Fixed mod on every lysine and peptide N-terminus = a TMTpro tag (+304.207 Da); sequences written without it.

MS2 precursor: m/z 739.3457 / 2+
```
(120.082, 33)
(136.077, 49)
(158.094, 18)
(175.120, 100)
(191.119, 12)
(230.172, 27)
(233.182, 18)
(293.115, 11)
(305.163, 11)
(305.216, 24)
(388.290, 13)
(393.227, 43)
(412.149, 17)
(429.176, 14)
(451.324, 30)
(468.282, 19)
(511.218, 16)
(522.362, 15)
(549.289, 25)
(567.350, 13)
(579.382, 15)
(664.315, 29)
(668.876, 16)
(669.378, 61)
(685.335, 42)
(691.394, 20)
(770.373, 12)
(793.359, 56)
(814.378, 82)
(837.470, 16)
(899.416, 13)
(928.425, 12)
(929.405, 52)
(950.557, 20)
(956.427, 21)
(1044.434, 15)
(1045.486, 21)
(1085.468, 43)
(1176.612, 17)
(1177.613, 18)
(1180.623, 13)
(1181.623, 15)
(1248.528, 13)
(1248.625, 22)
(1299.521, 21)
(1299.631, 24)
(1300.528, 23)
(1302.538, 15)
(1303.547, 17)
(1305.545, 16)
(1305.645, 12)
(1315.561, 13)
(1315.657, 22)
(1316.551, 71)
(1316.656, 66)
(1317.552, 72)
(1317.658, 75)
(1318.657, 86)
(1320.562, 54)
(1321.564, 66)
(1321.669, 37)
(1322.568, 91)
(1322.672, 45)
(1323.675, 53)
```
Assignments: 175.12 = y1 +R; 393.23 = y3 +AF; 685.34 = y5 +YE; 814.38 = y6 +E; 929.41 = y7 +D; 1044.43 = y8 +D; 549.29 = b2 +ED; 664.32 = b3 +D; 793.36 = b4 +E; 956.43 = b5 +Y; 1085.47 = b6 +E; 158.09 = y1-17; 305.16 = y2-17; 928.43 = a5; 120.08 = imm. F; 136.08 = imm. Y; 305.22 = intact tag
Peptide: EDDEYEAFR
Confidence: confident
Modifications: only the fixed ones; Chemical formula: C58[13C]7H93N13[15N]2O24; Monoisotopic mass: 1476.6693 Da; Intensity explained: 32%; Bonds covered: 7 of 8; From protein: SURP and G-patch domain-containing protein 1 (Sugp1, Q8CH02); Residues: 613-621; Organism: Mus musculus; Stretches of unproven order: A7-F8

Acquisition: The sample was taken from Mus musculus. Recorded for this sample: run type: fraction series; material: hippocampus; fraction: 8. Protease: trypsin. Instrument and fragmentation method: Orbitrap Exploris 480, HCD.